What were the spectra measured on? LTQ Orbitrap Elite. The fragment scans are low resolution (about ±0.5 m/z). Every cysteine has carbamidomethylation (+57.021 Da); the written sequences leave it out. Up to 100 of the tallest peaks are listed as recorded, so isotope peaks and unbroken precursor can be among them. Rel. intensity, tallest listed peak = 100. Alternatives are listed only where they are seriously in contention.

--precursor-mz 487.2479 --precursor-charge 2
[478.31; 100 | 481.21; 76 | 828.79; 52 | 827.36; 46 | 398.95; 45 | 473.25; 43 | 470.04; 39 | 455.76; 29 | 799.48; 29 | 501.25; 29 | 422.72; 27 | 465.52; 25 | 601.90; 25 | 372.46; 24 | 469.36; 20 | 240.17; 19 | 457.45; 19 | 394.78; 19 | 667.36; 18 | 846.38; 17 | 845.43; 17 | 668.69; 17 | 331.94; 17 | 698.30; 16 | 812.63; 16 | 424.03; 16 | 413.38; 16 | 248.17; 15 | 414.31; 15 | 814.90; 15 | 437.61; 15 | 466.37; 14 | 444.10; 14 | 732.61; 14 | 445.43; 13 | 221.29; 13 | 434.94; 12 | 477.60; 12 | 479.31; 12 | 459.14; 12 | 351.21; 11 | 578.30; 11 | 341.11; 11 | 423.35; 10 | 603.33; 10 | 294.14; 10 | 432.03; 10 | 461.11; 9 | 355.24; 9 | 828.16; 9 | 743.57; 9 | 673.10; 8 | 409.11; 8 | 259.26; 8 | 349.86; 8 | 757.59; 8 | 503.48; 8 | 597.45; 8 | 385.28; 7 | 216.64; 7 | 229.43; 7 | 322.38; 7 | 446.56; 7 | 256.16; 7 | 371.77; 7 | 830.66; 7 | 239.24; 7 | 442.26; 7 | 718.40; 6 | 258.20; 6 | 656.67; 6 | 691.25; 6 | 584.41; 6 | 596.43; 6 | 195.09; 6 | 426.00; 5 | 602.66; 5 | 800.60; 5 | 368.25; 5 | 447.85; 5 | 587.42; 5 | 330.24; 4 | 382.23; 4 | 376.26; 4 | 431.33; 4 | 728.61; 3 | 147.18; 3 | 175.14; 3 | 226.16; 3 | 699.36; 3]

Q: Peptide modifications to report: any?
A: Negative.

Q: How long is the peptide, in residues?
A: Residue count: 8.

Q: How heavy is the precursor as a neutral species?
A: From (m/z − 1.00728) × 2 we get 972.481 Da.

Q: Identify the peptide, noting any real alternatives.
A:
1. VRGCPQEK [0.95]

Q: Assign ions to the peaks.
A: [(147.18, "y1"), (239.24, "b2-NH3"), (256.16, "b2"), (258.20, "y2-H2O"), (473.25, "b4"), (478.31, "parent-H2O(2+)"), (501.25, "y4"), (698.30, "b6"), (699.36, "b6 isotope"), (718.40, "y6"), (827.36, "b7"), (828.16, "b7 isotope")]